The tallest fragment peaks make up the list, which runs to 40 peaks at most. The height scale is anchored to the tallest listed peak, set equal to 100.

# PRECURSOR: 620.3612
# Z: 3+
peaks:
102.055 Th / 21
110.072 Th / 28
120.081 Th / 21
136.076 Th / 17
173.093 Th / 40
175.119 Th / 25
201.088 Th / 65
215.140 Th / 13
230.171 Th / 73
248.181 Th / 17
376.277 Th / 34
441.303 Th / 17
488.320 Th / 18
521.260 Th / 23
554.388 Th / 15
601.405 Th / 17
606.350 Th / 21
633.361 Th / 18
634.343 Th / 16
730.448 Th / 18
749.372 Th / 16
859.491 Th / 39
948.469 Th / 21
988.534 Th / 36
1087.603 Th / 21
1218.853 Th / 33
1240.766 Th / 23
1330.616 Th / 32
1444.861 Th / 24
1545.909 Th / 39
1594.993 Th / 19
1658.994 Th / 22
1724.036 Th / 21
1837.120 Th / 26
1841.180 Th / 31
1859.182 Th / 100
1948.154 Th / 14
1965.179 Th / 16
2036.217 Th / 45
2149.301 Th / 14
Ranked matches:
#1 AELTK[TMT6plex]VEEEIVTLR | 0.99
Error: +0.2 ppm
Cleavages seen: 10 of 13
Explained peaks: 102.055 is immonium E, 173.093 is a(2)+, 175.119 is y(1)+, 201.088 is b(2)+, 230.171 is tag ion, 488.320 is y(4)+, 601.405 is y(5)+, 730.448 is y(6)+, 859.491 is y(7)+, 988.534 is y(8)+, 1087.603 is y(9)+, 1444.861 is y(10)+, 1545.909 is y(11)+, 1658.994 is y(12)+

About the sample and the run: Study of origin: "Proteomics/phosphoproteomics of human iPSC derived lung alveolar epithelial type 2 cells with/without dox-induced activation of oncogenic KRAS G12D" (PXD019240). The origin of the sample is Homo sapiens. Sample conditions: strain: iPSC line with NKX2-1 GFP and SFTPC tdTomato reporters; material: iPSC-derived alveolar epithelial type 2 cells; genotype: doxycycline-inducible KRAS G12D in AAVS1; extract: whole proteome; tmt mix: doxycycline vs vehicle. Digested with trypsin. Instrument = Q Exactive HF-X. Fragment peaks have been charge-reduced to 1+ wherever their charge could be determined.